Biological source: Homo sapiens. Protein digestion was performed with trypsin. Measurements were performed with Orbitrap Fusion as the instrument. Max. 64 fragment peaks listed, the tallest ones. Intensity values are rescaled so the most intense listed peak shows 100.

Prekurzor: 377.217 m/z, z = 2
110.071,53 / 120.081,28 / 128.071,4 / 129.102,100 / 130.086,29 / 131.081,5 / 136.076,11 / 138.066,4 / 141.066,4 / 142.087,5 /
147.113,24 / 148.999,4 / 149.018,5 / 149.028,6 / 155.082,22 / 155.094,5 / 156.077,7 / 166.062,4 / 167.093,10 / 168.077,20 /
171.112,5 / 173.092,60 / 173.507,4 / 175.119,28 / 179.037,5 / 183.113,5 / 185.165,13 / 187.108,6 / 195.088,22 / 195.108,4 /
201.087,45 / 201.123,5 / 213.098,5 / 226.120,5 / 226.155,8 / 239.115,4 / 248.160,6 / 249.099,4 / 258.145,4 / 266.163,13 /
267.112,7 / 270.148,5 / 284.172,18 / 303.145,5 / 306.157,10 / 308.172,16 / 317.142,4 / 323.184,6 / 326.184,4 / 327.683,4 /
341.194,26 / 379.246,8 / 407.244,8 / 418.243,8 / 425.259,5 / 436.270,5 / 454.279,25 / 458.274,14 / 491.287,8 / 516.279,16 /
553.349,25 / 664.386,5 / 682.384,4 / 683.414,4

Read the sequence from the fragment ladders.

With a charge of 2+, the precursor at m/z 377.217 amounts to 752.419 Da as a neutral molecule.

Series: y; read from: C-terminus; start: water plus a proton (19.018):
y1 147.113: +128.095 = K
y2 284.172: +137.059 = H
y3 341.194: +57.022 = G
y4 454.279: +113.085 = L/I
y5 553.349: +99.070 = V
y6 682.384: +129.035 = E
Difference between MH+ and the last y ion: 71.04 = A

Result: AEVLGHK, 752.418 Da (calculated). The mass differences alone cannot distinguish L from I.

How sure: 99%
Fragment annotation: immonium H at 110.071; y1-H2O at 129.102; y1-NH3 at 130.086; y1 at 147.113; a2 at 173.092; b2 at 201.087; y2-H2O at 266.163; y2 at 284.172; LGH internal at 308.172; y3-H2O at 323.184; y3 at 341.194; VLGH internal at 407.244; y4-H2O at 436.270; y4 at 454.279; y5 at 553.349; y6-H2O at 664.386; y6 at 682.384